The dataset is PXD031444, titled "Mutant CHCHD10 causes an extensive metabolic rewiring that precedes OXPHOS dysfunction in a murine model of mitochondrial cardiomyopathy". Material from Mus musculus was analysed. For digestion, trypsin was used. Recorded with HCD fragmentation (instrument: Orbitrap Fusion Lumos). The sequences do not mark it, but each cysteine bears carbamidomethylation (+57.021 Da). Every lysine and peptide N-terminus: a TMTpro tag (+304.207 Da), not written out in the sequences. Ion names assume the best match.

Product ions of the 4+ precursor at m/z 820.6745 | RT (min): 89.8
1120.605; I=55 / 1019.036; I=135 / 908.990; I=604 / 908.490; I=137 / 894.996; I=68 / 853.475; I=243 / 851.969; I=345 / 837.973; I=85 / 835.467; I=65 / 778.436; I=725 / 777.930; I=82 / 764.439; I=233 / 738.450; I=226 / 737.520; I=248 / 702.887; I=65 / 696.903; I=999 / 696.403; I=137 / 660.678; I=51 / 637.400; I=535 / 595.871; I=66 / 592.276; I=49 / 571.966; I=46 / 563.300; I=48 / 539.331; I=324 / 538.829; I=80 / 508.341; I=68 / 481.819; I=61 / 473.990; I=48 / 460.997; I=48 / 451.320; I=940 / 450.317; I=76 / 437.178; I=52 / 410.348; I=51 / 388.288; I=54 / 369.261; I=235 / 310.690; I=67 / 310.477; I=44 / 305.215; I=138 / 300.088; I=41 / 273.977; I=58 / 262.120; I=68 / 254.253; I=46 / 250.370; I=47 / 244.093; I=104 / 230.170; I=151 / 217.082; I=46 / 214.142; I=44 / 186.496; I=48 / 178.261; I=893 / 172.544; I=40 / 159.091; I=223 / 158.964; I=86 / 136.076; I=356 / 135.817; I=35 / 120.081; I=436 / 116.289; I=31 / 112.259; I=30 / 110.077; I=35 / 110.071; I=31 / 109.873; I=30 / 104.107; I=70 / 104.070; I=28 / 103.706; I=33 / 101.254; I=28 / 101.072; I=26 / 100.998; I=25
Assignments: 120.081 F immonium, 136.076 Y immonium, 159.091 W immonium, 217.082 DT internal, 244.093 NE internal, 262.120 FN internal, 305.215 intact tag, 310.690 y2-17(2+), 369.261 b1(2+), 451.320 y1, 481.819 b4(2+), 539.331 b5(2+), 595.871 b6(2+), 637.400 y2, 696.903 b8(2+), 737.520 b1, 738.450 y3, 778.436 b9(2+), 835.467 y4-18, 851.969 b10(2+), 853.475 y4, 908.990 b11(2+), 1019.036 b13(2+)
Proposed sequence: KPGADLSDYFNYGFNEDTWK
P(correct): 99%
PTMs: only the fixed ones | Formula: C133[13C]21H222N28[15N]6O44 | Calculated mass: 3278.6706 Da | Precursor mass error: -0.5 ppm | Bond coverage: 13 of 19 | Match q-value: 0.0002 | Source protein: Pre-mRNA 3'-end-processing factor FIP1 (Fip1l1, Q9D824) | Species: Mus musculus | Measured neutral mass: 3278.669 Da | Order not shown by the fragments: P2-A4, S7-D8, Y12-G13, F14-E16